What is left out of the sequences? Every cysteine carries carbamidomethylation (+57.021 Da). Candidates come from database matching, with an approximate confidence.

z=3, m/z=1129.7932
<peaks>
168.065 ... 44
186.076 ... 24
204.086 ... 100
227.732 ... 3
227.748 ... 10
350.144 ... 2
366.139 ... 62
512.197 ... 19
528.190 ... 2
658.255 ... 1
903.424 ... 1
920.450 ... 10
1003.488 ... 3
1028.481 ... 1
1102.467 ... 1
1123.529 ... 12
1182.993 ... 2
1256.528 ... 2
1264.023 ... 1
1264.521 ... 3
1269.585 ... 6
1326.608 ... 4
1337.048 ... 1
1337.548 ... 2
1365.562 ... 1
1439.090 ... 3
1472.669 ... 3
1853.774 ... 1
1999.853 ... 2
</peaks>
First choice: none found
Measured neutral mass: 3386.358 Da

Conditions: The sample was digested using trypsin. Which fragmentation method? HCD.